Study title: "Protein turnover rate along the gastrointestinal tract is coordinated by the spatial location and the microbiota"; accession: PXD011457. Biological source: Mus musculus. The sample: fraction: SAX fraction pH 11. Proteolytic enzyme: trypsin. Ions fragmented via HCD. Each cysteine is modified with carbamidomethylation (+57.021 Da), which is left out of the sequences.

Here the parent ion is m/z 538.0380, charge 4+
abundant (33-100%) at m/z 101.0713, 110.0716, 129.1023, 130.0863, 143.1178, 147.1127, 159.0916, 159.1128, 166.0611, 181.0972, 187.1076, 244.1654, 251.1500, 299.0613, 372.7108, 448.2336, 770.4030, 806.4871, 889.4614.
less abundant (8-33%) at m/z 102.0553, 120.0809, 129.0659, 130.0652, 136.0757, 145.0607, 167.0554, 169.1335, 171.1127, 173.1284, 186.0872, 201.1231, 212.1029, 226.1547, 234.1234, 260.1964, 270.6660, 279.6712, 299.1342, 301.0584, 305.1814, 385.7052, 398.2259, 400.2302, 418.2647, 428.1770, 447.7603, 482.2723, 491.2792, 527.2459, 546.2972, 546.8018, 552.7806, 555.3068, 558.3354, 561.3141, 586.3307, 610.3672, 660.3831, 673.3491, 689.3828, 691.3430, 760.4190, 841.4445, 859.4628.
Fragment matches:
101.0713 immonium Q
110.0716 immonium H
129.1023 y(1)-H2O+
130.0863 y(1)-NH3+
147.1127 y(1)+
159.0916 immonium W
400.2302 b(3)+
448.2336 int(PVNH)
558.3354 a(5)+
561.3141 int(PVNHL)
586.3307 b(5)+
610.3672 y(5)+
660.3831 int(PVNHLV)
806.4871 y(7)+
What it could be:
* RKDSVWGSGGGQQPVNHLVK, 0.90
* IHSTRSLVSQPTAPNSEVPK picked at isotope +1, 0.05
Modified residues: none | Monoisotopic mass: 2148.1188 Da | Intensity explained: 33% | Cleavages seen: 5 of 19 | From protein: Programmed cell death protein 4 (Pdcd4, Q61823) | Taxon: Mus musculus | Measured neutral mass: 2148.123 Da | Residues whose order the peaks leave open: R1-D3, S4-V5, W6-Q13, P14-V15, N16-V19